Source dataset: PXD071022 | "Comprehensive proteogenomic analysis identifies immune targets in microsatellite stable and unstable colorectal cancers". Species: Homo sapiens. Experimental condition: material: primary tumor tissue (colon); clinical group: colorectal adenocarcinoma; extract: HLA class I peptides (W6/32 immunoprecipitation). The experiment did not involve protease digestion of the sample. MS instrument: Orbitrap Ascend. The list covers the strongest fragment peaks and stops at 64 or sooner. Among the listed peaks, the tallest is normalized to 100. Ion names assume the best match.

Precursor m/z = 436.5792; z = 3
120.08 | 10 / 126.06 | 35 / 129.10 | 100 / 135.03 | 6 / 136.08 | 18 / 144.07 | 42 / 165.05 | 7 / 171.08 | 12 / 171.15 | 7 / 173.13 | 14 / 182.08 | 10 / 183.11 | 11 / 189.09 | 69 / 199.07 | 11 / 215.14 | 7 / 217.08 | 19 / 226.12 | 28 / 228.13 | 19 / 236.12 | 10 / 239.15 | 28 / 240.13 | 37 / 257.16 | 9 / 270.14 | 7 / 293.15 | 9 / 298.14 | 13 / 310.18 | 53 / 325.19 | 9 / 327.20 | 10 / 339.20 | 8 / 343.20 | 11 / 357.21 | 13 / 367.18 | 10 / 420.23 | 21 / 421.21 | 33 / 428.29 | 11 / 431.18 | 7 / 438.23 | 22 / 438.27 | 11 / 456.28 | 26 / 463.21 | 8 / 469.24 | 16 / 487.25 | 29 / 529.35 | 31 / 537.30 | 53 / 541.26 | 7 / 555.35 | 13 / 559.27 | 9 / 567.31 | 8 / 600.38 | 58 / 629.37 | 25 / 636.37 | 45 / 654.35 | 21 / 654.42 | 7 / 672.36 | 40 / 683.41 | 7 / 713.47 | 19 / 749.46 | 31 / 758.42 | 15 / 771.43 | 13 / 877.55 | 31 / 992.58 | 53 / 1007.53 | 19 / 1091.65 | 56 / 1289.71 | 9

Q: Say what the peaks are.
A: 182.08 y1 +Y, 310.18 y2 +K, 438.23 y3 +Q, 537.30 y4 +V, 636.37 y5 +V, 749.46 y6 +I, 877.55 y7 +K, 992.58 y8 +D, 1091.65 y9 +V, 217.08 b2 +DT, 431.18 b4 +VD, 559.27 b5 +K, 672.36 b6 +I, 771.43 b7 +V, 293.15 y2-NH3, 420.23 y3-H2O, 421.21 y3-NH3, 199.07 b2-H2O, 298.14 b3-H2O, 541.26 b5-H2O, 654.35 b6-H2O, 189.09 a2, 228.13 internal-VQ, 257.16 internal-QK, 327.20 internal-VVQ, 343.20 internal-VDK, 357.21 internal-DKI, 456.28 internal-VDKI, 136.08 Y immonium

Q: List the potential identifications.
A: DTVDKIVVQKY, probability 99%

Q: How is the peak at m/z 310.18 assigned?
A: For m/z 310.18, the assignment is y2: the last 2 residues (KY), charge 1+.